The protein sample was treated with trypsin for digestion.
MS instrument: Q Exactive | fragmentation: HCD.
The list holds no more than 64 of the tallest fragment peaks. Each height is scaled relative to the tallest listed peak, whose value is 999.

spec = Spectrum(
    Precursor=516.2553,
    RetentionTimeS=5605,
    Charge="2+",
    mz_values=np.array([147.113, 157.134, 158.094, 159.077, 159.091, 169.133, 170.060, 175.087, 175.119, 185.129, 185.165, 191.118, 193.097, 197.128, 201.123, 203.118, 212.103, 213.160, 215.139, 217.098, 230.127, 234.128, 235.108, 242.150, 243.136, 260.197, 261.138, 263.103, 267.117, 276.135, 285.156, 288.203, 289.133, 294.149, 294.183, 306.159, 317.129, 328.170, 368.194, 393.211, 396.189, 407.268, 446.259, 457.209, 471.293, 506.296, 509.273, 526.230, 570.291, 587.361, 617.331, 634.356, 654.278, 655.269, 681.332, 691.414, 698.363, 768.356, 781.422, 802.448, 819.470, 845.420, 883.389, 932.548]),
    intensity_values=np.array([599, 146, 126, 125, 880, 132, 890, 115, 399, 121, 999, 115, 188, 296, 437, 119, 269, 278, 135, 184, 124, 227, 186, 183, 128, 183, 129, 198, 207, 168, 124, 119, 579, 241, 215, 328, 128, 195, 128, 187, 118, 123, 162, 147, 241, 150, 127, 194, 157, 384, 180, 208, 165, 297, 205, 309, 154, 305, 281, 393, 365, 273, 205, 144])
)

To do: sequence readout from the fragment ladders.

At charge 2+, a precursor m/z of 516.2553 gives a neutral mass of 1030.496 Da.

y series, read from the C-terminus, starting from water plus a proton (19.018):
y1 147.113: +128.095 = K
y2 294.149: +147.036 = M(+15.99)
y3 457.209: +163.060 = Y
y4 570.291: +113.082 = L/I
y5 698.363: +128.072 = Q
y6 845.420: +147.057 = F
MH+ minus the last y ion: 186.08 = W

The matched peptide is WFQLYM[Oxidation]K, calculated mass 1030.495 Da. These steps cannot tell L from I.

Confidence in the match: 99%
Assigned peaks: y1 147.113; Imm-W 159.091; y2-H2O 276.135; y2 294.149; a2 306.159; y3-CH4SO 393.211; y3 457.209; y4-CH4SO 506.296; y4 570.291; y5-CH4SO 634.356; y5-NH3 681.332; y5 698.363; y6-CH4SO 781.422; y6 845.420